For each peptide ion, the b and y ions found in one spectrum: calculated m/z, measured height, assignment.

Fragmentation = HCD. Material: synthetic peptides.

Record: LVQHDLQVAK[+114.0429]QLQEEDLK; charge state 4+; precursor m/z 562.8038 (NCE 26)
147.113	11	y1
213.160	36	b2
260.197	67	y2
353.698	12	b6(2+)
375.224	10	y3
417.727	53	b7(2+)
467.261	15	b8(2+)
504.266	19	y4
593.304	36	b5
622.828	46	y9(2+)
623.849	10	b10(2+)
633.309	56	y5
636.666	7	y15(3+)
658.346	99	y10(2+)
679.352	49	y16(3+)
706.388	49	b6
707.880	100	y11(2+)
712.375	66	y17(3+)
761.368	47	y6
771.910	14	y12(2+)
834.447	65	b7
874.452	32	y7
933.515	15	b8
954.495	13	y15(2+)
1002.510	32	y8
1004.552	14	b9

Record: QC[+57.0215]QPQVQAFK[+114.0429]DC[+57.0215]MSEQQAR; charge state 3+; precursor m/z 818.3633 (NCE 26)
175.119	4	y1
246.156	5	y2
289.096	18	b2
374.215	6	y3
417.155	13	b3
502.273	10	y4
505.213	69	y8(2+)
514.208	3	b4
631.316	6	y5
642.266	3	b5
683.796	15	y10(2+)
718.348	26	y6
741.335	4	b6
757.330	17	y11(2+)
792.848	12	y12(2+)
849.388	14	y7
856.878	11	y13(2+)
869.393	4	b7
906.412	15	y14(2+)
940.431	4	b8
970.441	4	y15(2+)
1009.419	20	y8
1018.967	100	y16(2+)
1082.997	5	y17(2+)
1087.499	3	b9
1124.446	30	y9
1163.012	3	y18(2+)
1366.584	11	y10
1513.652	6	y11
1584.689	4	y12

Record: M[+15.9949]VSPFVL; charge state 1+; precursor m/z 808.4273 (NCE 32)
231.170	20	y2
247.111	100	b2
334.143	94	b3
378.239	9	y3
475.292	71	y4
562.324	25	y5
578.264	32	b5
677.333	18	b6

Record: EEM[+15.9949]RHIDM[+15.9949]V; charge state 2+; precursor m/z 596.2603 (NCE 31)
118.086	4	y1
265.122	38	y2
350.148	17	b5(2+)
380.149	29	y3
406.690	11	b6(2+)
464.203	100	b7(2+)
467.218	7	y7(2+)
493.233	10	y4
531.739	8	y8(2+)
537.721	55	b8(2+)
562.229	18	b4
699.288	43	b5
786.393	14	y6
812.372	42	b6
927.399	20	b7

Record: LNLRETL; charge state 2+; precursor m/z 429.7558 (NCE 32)
132.102	36	y1
228.134	18	b2
233.150	5	y2
316.192	11	y5(2+)
497.319	3	b4
518.293	21	y4
626.362	5	b5
631.377	60	y5
727.410	14	b6
745.420	100	y6

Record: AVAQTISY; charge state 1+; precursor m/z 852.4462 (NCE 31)
171.113	100	b2
182.081	10	y1
242.150	54	b3
269.113	58	y2
370.208	39	b4
471.256	72	b5
483.245	9	y4
584.340	7	b6
671.372	6	b7

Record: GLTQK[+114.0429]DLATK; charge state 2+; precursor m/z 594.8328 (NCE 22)
147.113	7	y1
171.113	8	b2
248.160	15	y2
272.160	7	b3
319.198	11	y3
400.219	3	b4
432.282	8	y4
459.256	11	y7(2+)
509.780	100	y8(2+)
547.309	14	y5
566.322	11	y9(2+)
642.357	8	b5
757.384	7	b6
789.446	21	y6
870.468	9	b7
917.505	14	y7
941.505	14	b8
1018.553	19	y8
1042.553	11	b9

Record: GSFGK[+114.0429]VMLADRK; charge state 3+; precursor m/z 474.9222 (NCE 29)
145.061	18	b2
147.113	5	y1
152.111	5	y2(2+)
245.143	7	y4(2+)
292.129	1	b3
301.685	11	y5(2+)
303.214	24	y2
349.151	3	b4
367.205	9	y6(2+)
416.739	4	y7(2+)
418.241	22	y3
489.278	100	y4
537.808	35	y8(2+)
566.319	89	y9(2+)
591.289	11	b5
602.362	91	y5
639.853	63	y10(2+)
683.369	3	y11(2+)
690.357	19	b6
733.403	61	y6
821.397	10	b7
832.471	37	y7
1074.609	1	y8

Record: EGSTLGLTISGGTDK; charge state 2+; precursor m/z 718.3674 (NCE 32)
147.113	8	y1
187.071	6	b2
262.140	5	y2
274.103	5	b3
363.187	4	y3
375.151	4	b4
420.209	6	y4
477.230	19	y5
488.235	2	b5
545.257	2	b6
564.262	41	y6
658.341	1	b7
677.346	22	y7
778.394	46	y8
891.478	19	y9
948.500	100	y10
1061.584	21	y11
1162.631	7	y12
1249.663	1	y13

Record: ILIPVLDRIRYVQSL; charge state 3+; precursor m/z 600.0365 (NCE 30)
227.175	31	b2
340.259	2	b3
517.809	4	y8(2+)
631.864	1	y10(2+)
681.399	2	y11(2+)
729.925	100	y12(2+)
786.467	43	y13(2+)
843.009	14	y14(2+)

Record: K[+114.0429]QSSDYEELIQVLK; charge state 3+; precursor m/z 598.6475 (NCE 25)
147.113	24	y1
260.197	16	y2
300.708	5	y5(2+)
330.651	3	b5(2+)
357.250	10	y6(2+)
359.265	18	y3
371.204	11	b2
412.183	7	b6(2+)
421.771	3	y7(2+)
458.236	4	b3
476.704	23	b7(2+)
486.292	3	y8(2+)
487.324	47	y4
541.225	33	b8(2+)
545.268	3	b4
567.824	6	y9(2+)
597.767	19	b9(2+)
600.408	100	y5
654.309	8	b10(2+)
660.295	58	b5
712.369	2	y12(2+)
713.492	68	y6
718.339	10	b11(2+)
767.873	12	b12(2+)
776.399	3	y13(2+)
823.358	55	b6
842.535	78	y7
952.401	38	b7
971.577	21	y8
1081.443	50	b8
1194.527	15	b9
1307.611	3	b10

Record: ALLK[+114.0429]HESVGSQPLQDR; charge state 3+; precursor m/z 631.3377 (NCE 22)
175.119	3	y1
185.128	7	b2
290.146	2	y2
298.213	2	b3
314.674	25	y5(2+)
378.704	2	y6(2+)
418.204	5	y3
422.220	2	y7(2+)
447.246	2	b7(2+)
450.730	3	y8(2+)
496.780	13	b8(2+)
500.265	2	y9(2+)
525.291	5	b9(2+)
531.289	4	y4
568.807	9	b10(2+)
628.341	100	y5
632.836	60	b11(2+)
676.831	6	y12(2+)
681.362	2	b12(2+)
737.904	2	b13(2+)
756.400	8	y6
797.900	8	y13(2+)
801.934	1	b14(2+)
806.452	1	b6
843.432	5	y7
854.442	15	y14(2+)
859.447	2	b15(2+)
893.484	3	b7
900.453	15	y8
992.552	8	b8
999.522	2	y9
1049.574	4	b9
1136.606	4	b10
1264.664	6	b11